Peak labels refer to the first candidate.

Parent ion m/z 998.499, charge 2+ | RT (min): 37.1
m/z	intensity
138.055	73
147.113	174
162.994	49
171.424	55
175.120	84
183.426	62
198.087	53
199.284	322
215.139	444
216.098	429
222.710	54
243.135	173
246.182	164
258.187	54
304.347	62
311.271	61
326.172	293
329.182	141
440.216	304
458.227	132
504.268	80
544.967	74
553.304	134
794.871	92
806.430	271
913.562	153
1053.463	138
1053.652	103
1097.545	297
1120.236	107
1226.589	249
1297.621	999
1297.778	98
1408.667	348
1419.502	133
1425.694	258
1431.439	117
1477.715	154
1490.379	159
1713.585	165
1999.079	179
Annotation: y1 at 147.11; y2 at 246.18; y4 at 504.27; y7 at 806.43; y9 at 1097.55; y10 at 1226.59; y11 at 1297.62; y12 at 1425.69; b2 at 243.14; b4 at 458.23; y12-NH3 at 1408.67; b3-H2O at 326.17; b4-H2O at 440.22; b5-H2O at 553.30; a2 at 215.14; int TN-H2O at 198.09; int TN at 216.10; int ITN at 329.18
Sequence: EITNLQAEYQSSKEEVK [firm]
Molecular formula: C85H138N22O33; Backbone bonds with an ion: 10 of 16; Protein: Kinesin heavy chain (A0A3Q0KBF8); Residues: 501-517; Taxon: Schistosoma mansoni; Precursor neutral mass: 1994.983 Da; Order not shown by the fragments: E1-I2, T3-N4, Y9-Q10, S11-K13

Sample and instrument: Sample organism: Schistosoma mansoni. The sample: material: esophageal fragment; time: adult, 45 days after mouse infection. Enzyme used for proteolysis: trypsin.